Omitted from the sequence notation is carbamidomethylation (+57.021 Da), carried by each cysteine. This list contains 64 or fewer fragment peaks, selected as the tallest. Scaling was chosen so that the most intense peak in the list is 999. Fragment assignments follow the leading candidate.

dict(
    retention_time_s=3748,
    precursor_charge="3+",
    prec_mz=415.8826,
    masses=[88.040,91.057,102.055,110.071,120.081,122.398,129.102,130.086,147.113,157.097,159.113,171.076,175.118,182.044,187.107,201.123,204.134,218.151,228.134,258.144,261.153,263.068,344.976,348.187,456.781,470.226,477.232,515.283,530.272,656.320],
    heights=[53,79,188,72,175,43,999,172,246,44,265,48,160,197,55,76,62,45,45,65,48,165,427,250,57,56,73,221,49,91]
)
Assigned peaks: 147.113 [y1 +K], 204.134 [y2 +G], 261.153 [y3 +G], 348.187 [y4 +S], 477.232 [y5 +E], 530.272 [y10(2+)], 187.107 [b2 +SV], 656.320 [b6], 129.102 [y1-18], 130.086 [y1-17], 159.113 [a2], 470.226 [int. KPED], 88.040 [imm D], 102.055 [imm E]
Candidate: SVKPEDLESGGK - 0.99
PTMs: none; Formula: C52H88N14O21; Order not fixed by the main ion series: S1-V2, K3-D6

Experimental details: Sample species: Caenorhabditis elegans. Experimental condition: material: whole animals, neuronal proteins labelled by TurboID; genotype: pkc-1(nj3) loss of function; pan-neuronal TurboID; time: young adult; extract: streptavidin-enriched proteins, total peptides. The digestion used trypsin. Tandem mass spectra were obtained on Q Exactive HF by means of HCD fragmentation.